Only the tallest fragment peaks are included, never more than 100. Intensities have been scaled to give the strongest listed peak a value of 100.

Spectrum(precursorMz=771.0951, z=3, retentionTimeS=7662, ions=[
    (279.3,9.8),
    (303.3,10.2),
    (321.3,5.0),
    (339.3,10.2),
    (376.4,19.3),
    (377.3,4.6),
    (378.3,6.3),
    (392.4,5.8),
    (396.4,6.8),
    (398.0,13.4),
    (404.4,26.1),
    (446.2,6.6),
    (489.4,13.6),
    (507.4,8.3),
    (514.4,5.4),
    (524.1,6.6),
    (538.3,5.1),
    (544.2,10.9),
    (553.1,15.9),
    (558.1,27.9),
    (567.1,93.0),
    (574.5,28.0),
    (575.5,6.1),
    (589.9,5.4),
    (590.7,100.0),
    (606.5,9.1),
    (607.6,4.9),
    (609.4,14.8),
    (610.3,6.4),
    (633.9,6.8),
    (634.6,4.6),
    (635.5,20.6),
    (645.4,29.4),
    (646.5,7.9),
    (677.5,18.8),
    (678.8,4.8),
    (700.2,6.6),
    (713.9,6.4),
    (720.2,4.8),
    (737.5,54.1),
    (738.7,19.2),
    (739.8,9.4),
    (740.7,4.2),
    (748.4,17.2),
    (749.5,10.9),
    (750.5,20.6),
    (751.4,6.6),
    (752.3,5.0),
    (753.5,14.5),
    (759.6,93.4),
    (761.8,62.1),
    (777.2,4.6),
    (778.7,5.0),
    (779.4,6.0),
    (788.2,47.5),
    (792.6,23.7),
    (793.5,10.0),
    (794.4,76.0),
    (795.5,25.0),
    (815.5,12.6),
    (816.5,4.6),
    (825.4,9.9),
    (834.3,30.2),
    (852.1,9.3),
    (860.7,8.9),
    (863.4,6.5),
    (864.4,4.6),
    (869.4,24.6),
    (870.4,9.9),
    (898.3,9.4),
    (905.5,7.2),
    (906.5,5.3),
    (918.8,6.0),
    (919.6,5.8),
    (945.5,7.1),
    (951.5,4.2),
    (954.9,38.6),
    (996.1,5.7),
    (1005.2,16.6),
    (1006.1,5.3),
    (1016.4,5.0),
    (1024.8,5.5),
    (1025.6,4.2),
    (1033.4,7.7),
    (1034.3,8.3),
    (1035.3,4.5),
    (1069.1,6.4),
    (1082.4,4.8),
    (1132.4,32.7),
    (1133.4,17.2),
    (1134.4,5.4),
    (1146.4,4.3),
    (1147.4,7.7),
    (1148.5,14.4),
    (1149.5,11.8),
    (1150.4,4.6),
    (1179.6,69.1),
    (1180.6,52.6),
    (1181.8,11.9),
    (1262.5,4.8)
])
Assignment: (+229.16)-GPPGAQGPPGSPGPLGIAGLTGAR
Est. probability: 99%
Chemical formula: C99[13C]4H168N29[15N]O30 | Monoisotopic mass: 2310.2647 Da | Precursor error: -0.5 ppm | Species: Mus musculus
Ions assigned: 590.7 [y13^2+], 759.6 [y17^2+], 567.1 [b11^2+], 794.4 [b7], 1179.6 [y13], 737.5 [b6], 1180.6 [y13 iso1], 788.2 [y18^2+], 954.9 [b20^2+], 1132.4 [b11], 834.3 [b17^2+], 645.4 [y7], 574.5 [y6], 404.4 [y4], 795.5 [b7 iso1], 869.4 [b18^2+], 1133.4 [b11 iso1], 1005.2 [b21^2+], 609.4 [b5], 815.5 [y9], 303.3 [y3], 898.3 [b19^2+], 852.1 [y19^2+], 606.5 [b12-H2O^2+], 860.7 [b18-H2O^2+], 646.5 [y7 iso1], 633.9 [y14^2+], 610.3 [b5 iso1], 1069.1 [b23^2+], 575.5 [y6 iso1], 538.3 [b4], 816.5 [y9 iso1]

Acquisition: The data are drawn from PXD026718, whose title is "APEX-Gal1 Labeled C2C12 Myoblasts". The sample derives from Mus musculus. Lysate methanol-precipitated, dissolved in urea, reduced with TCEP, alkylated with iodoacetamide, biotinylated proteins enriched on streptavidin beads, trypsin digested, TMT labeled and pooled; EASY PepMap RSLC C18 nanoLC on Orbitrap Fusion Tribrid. The sample: strain: C2C12; material: myoblast cells; treatment: APEX-galectin-1 proximity labeling; extract: streptavidin enrichment of biotinylated proteins. Digestion was done with trypsin. The mass spectrometer used was Orbitrap Fusion, with CID as the fragmentation method. Fragment tolerance: 0.5 m/z.